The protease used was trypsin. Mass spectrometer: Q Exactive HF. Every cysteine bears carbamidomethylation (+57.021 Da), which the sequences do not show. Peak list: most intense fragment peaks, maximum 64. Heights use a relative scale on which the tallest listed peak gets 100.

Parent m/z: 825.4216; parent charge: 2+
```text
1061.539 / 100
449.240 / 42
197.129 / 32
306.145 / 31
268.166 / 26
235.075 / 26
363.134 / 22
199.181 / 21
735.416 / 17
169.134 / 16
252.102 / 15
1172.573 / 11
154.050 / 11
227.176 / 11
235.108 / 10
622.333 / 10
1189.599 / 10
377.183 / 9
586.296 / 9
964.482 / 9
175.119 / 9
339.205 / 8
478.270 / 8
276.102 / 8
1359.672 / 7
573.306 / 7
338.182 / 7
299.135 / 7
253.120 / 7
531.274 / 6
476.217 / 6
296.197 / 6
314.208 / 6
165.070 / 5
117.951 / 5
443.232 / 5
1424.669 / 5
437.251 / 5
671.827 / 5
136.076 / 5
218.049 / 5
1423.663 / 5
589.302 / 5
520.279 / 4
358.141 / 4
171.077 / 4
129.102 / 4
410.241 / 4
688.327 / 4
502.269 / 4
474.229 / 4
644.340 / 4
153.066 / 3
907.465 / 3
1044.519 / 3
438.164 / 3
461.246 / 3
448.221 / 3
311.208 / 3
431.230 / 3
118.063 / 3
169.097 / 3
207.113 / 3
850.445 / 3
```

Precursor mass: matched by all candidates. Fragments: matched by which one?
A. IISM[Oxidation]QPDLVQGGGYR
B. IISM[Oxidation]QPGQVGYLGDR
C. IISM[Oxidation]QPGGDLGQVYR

Option C: IISM[Oxidation]QPGGDLGQVYR.

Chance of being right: 0.99
Annotation: y1 at 175.119; y2 at 338.182; y3 at 437.251; y5 at 622.333; y6 at 735.416; y7 at 850.445; y8 at 907.465; y9 at 964.482; y10 at 1061.539; y10++ at 531.274; y11 at 1189.599; y13 at 1423.663; b2 at 227.176; b3 at 314.208; b4 at 461.246; b5 at 589.302; y9-NH3++ at 474.229; y10-NH3 at 1044.519; y11-NH3 at 1172.573; y11-H2O++ at 586.296; y13-CH4SO at 1359.672; b3-H2O at 296.197; b4-H2O at 443.232; a2 at 199.181; int. SM[Oxidation] at 235.075; int. M[Oxidation]Q at 276.102; int. SM[Oxidation]Q at 363.134; int. GQVY at 448.221; int. ISM[Oxidation]Q at 476.217; imm Y at 136.076; y13 isotope at 1424.669